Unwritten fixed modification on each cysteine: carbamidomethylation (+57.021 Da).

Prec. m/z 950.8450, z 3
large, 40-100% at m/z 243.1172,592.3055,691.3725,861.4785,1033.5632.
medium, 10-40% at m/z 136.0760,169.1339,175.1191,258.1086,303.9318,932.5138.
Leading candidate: AGEFVVALGSPFSLQNTVTAGIVSTTQR
ID confidence: 90%
Other candidates: none
Modifications: none
Molecular formula: C126H204N34O41
Bond coverage: 7 of 27
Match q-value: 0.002
From protein: HtrA serine peptidase 4 (HTRA4, F6QQ32)
Location: 278-305
Organism: Equus caballus
Observed mass: 2849.513 Da
Residues whose order the peaks leave open: A1-E3, F4-V18, G21-I22, S24-Q27
Marked peaks:
175.1191: y1
258.1086: b3
592.3055: y5
691.3725: y6
861.4785: y8
932.5138: y9
1033.5632: y10

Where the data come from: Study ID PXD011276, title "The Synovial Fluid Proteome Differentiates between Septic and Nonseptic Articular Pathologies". Sample species: Equus caballus. Conditions of this sample: material: synovial fluid; health: osteoarthritis; extract: ProteoMiner low-abundance protein enrichment, on-bead tryptic digest. enzyme=trypsin. The instrument used was Q Exactive.